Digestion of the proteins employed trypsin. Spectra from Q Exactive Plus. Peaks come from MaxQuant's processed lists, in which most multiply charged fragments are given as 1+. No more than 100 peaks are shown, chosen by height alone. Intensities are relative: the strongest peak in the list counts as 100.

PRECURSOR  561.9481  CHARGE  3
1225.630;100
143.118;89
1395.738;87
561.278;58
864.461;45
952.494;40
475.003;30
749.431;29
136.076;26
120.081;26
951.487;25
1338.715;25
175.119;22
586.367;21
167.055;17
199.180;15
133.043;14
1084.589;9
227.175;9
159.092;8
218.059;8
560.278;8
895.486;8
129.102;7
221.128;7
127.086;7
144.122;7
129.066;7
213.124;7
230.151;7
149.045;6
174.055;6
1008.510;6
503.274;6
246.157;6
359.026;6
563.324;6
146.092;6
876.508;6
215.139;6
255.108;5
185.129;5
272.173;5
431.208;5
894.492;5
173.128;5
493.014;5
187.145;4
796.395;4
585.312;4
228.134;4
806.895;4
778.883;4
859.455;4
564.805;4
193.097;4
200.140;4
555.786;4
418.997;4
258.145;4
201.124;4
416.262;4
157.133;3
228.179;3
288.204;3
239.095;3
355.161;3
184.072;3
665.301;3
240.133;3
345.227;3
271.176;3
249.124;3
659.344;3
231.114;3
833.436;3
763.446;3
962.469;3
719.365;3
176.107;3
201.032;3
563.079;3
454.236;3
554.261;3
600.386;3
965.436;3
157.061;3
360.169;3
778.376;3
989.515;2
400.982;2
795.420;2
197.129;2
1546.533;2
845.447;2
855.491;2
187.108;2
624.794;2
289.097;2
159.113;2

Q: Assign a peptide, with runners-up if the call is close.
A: AGC[+57.0215]GIGYEFSTLRPR - high

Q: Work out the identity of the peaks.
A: Imm-F = 120.081, b2+ = 129.066, Imm-C(cam) = 133.043, Imm-Y = 136.076, y1+ = 175.119, int. GIG = 228.134, y2+ = 272.173, b3+ = 289.097, y8++ = 503.274, y13++ = 778.376, y13++ isotope = 778.883, y14++ = 806.895, y7+ = 876.508, y10+ = 1225.630, y11+ = 1338.715, y12+ = 1395.738

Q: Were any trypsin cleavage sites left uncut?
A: No missed sites.

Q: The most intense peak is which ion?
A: The peak at m/z 1225.630 belongs to y10+, i.e. the last 10 residues (GYEFSTLRPR), charge 1+.

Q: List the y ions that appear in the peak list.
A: y1, y2, y7, y8, y10, y11, y12, y13 and y14.